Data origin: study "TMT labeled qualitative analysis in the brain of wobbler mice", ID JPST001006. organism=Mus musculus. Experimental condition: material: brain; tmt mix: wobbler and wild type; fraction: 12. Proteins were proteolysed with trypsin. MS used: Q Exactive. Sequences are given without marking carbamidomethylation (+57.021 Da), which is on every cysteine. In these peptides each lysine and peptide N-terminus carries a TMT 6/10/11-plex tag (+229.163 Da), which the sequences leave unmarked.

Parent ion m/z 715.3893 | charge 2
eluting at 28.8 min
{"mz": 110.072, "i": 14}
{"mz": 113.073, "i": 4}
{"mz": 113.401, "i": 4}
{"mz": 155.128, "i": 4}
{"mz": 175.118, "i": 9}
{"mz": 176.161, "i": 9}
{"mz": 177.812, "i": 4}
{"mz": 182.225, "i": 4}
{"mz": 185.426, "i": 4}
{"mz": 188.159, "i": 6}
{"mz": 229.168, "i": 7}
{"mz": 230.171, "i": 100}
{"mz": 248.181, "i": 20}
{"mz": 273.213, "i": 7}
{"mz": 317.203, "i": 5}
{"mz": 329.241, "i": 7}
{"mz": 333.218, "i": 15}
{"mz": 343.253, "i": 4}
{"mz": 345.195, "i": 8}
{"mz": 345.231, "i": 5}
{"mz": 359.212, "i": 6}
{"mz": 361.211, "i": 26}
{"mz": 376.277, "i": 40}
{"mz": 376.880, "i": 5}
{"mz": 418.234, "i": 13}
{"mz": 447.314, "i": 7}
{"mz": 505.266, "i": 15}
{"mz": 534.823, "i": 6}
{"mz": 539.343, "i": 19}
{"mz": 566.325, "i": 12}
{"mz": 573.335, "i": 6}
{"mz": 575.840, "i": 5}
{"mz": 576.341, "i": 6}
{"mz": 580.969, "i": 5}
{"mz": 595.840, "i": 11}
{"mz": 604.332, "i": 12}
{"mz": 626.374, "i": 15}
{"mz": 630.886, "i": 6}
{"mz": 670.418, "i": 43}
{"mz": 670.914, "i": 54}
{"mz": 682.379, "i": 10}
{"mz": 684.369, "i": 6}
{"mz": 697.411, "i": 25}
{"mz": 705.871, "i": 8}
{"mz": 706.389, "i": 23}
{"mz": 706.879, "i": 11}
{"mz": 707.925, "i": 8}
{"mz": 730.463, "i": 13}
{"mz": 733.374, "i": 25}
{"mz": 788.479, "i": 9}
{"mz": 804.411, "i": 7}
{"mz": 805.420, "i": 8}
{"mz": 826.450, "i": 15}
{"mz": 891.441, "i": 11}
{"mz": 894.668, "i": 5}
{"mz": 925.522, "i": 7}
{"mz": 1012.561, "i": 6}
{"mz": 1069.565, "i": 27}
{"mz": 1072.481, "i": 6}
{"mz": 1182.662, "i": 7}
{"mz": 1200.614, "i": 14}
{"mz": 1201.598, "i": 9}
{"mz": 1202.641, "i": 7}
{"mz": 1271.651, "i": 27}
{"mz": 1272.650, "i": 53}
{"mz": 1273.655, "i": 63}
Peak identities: tag ion (230.171), a1 (333.218), b1 (361.211), y1 (376.277), b2 (418.234), b3 (505.266), y2 (539.343), a4 (576.341), b4 (604.332), y3 (626.374), y4 (697.411), p-H2O²⁺ (706.389), p-NH3²⁺ (706.879), b5 (733.374), b6 (804.411), y5 (826.450), b7 (891.441), y6 (925.522), y7 (1012.561), y8 (1069.565)
Peptide matches: {"MGSVEASYK": "99%"}
Precursor mass error: -3.4 ppm
Explained intensity: 44%
Cleavages seen: 8 of 8
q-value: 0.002
From protein: Isoform M1 of Pyruvate kinase PKM (Pkm, P52480-2)
Precursor neutral mass: 1428.764 Da
Residues whose order the peaks leave open: none